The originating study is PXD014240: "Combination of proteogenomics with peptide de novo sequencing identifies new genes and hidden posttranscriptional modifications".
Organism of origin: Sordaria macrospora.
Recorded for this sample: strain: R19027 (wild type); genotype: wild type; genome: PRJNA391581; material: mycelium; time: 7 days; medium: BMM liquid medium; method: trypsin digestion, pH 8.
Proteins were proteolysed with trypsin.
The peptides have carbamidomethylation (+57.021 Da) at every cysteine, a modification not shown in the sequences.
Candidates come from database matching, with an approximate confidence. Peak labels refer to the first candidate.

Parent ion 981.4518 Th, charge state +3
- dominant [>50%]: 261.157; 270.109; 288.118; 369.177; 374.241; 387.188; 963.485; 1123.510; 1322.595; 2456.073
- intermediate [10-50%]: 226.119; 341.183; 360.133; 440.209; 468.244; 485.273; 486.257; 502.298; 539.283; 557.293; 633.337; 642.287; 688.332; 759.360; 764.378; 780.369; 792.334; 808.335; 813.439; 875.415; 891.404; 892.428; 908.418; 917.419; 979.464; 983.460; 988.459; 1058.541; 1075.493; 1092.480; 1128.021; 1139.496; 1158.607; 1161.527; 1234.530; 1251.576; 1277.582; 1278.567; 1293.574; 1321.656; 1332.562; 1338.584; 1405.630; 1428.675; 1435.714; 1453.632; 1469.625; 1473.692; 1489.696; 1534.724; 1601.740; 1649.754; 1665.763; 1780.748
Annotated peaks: 261.157 -> y2+, 374.241 -> y3+, 502.298 -> y4+, 633.337 -> y5+, 764.378 -> y6+, 892.428 -> y7+, 963.485 -> y8+, 1123.510 -> y9+, 1251.576 -> y10+, 1322.595 -> y11+, 1469.625 -> y12+, 1665.763 -> y14+, 983.460 -> y17++, 1092.480 -> y19++, 1128.021 -> y20++, 1278.567 -> y23++, 288.118 -> b3+, 387.188 -> b4+, 486.257 -> b5+, 557.293 -> b6+, 688.332 -> b7+, 759.360 -> b8+, 1277.582 -> b13+, 1473.692 -> b15+, 485.273 -> y4-NH3+, 875.415 -> y7-NH3+, 1234.530 -> y10-NH3+, 1405.630 -> y12-CH4SO+, 270.109 -> b3-H2O+, 369.177 -> b4-H2O+, 468.244 -> b5-H2O+, 539.283 -> b6-H2O+, 341.183 -> KDP internal, 360.133 -> AQC internal
Best hit: GETVVAMASMGKDPVM(ox)AQCAQMMQLNK, 60% or GETVVAMASM(ox)GKDPVMAQCAQMMQLNK, 40%
Positional isomers that this scan does not fully resolve.
Protein match: Rieske domain-containing protein (SMACR_09295, A0A8S9A1D5)
Protein's organism: Sordaria macrospora